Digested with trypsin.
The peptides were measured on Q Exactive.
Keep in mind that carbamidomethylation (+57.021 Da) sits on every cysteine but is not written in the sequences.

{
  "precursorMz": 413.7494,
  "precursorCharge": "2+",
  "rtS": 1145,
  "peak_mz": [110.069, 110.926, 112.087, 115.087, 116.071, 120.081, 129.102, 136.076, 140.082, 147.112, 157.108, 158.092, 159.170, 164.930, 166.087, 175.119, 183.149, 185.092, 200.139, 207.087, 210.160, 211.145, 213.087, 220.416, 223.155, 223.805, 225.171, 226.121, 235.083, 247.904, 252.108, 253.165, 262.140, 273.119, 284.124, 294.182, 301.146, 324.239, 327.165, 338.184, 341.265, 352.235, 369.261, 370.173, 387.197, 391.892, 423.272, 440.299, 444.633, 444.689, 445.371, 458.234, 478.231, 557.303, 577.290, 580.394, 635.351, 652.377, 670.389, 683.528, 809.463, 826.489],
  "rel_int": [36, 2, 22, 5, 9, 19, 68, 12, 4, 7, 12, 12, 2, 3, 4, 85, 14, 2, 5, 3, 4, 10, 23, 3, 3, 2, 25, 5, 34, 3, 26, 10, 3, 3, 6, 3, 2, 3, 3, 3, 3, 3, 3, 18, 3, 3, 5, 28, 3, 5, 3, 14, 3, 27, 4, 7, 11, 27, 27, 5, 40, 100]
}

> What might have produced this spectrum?
RLVAPDR, probability 99%

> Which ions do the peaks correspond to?
mz,ion
175.119,y1
387.197,y3
458.234,y4
557.303,y5
670.389,y6
369.261,b3
440.299,b4
652.377,b6
157.108,y1-H2O
158.092,y1-NH3
273.119,y2-NH3
370.173,y3-NH3
253.165,b2-NH3
352.235,b3-NH3
423.272,b4-NH3
635.351,b6-NH3
341.265,a3
826.489,prec
284.124,internal APD
112.087,imm(R-NH3)

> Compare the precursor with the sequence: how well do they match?
The expected m/z is 413.7483, making the error +2.6 ppm.

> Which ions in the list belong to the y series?
y1, y3, y4, y5 and y6.